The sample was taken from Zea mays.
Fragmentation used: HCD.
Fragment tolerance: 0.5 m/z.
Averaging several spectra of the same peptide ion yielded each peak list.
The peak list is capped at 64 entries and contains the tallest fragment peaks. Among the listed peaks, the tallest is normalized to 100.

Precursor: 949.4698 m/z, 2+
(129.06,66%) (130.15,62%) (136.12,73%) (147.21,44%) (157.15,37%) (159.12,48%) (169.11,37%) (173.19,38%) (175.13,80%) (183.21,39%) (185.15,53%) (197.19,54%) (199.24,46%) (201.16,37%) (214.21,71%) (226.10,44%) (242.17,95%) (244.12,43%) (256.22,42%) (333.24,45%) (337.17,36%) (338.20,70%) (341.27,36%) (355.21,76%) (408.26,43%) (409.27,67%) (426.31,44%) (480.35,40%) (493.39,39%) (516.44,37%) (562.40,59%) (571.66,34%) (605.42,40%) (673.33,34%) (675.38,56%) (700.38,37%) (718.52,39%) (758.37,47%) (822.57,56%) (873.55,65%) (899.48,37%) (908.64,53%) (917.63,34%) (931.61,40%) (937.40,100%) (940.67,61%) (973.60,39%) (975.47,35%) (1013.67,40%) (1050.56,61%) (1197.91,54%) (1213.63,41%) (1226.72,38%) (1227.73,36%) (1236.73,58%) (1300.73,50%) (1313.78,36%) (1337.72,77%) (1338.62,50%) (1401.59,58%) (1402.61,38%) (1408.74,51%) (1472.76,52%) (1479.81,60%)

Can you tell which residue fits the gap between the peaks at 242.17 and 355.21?
The gap comes to 113.04. The residue that fits is leucine or isoleucine (L/I), residue mass 113.08.

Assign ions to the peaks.
| m/z | ion |
|---|---|
| 175.13 | y1 +R |
| 333.24 | y3 +AS |
| 562.40 | y5 +ND |
| 675.38 | y6 +L |
| 937.40 | y8 +DM(ox) |
| 1050.56 | y9 +L |
| 1213.63 | y10 +Y |
| 1300.73 | y11 +S |
| 1401.59 | y12 +T |
| 1472.76 | y13 +A |
| 242.17 | b2 +QL |
| 355.21 | b3 +L |
| 426.31 | b4 +A |
| 157.15 | y1-H2O |
| 338.20 | b3-NH3 |
| 408.26 | b4-H2O |
| 409.27 | b4-NH3 |
| 480.35 | b5-NH3 |
| 214.21 | a2 |
| 940.67 | p-H2O++ |
| 136.12 | immonium Y |
| 1402.61 | y12 iso1 |

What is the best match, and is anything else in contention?
QLLAATSYLDM(ox)LNDASR
Certainty: 99%
Alternative assignments: nothing close